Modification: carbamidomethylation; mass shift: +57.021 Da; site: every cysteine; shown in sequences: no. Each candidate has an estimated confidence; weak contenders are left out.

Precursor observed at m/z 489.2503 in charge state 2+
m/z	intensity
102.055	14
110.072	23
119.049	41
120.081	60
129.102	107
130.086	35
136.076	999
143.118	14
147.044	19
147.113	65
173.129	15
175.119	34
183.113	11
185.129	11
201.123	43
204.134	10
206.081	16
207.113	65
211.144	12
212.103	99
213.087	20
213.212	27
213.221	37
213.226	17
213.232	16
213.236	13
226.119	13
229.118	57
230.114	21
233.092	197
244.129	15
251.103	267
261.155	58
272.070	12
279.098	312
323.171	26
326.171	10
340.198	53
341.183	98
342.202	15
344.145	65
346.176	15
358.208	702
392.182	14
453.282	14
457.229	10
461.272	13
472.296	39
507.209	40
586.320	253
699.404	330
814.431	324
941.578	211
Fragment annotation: y1 = 147.113 | y2 = 261.155 | y3 = 358.208 | y5 = 586.320 | y6 = 699.404 | y7 = 814.431 | b2 = 279.098 | b3 = 392.182 | b4 = 507.209 | y1-H2O = 129.102 | y1-NH3 = 130.086 | y2-NH3 = 244.129 | y3-H2O = 340.198 | y3-NH3 = 341.183 | y4-H2O = 453.282 | a2 = 251.103 | internal DI-CO = 201.123 | internal LP = 211.144 | internal PN = 212.103 | internal DI = 229.118 | internal DLP = 326.171 | internal IDL = 342.202 | internal DID = 344.145 | internal DIDL = 457.229 | immonium Y = 136.076
Call: YDIDLPNK (0.99)
Modifications: none | Formula: C44H68N10O15 | Monoisotopic mass: 976.4866 Da | Precursor mass error: -0.5 ppm | Matched intensity: 80% | From protein: Copper transport protein ATOX1 (ATOX1, O00244) | Position in protein: 31-38 | Protein's organism: Homo sapiens | Observed mass: 976.486 Da

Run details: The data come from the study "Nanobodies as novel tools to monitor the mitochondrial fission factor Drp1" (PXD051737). Species sampled: Homo sapiens. Experimental condition: strain: HEK293; material: cell lysate pull-down (bound fraction); extract: nanotrap immunoprecipitation. For digestion, trypsin was used. Spectra were acquired on Q Exactive HF. Fragments with a clear isotope pattern were recalculated as singly charged ions.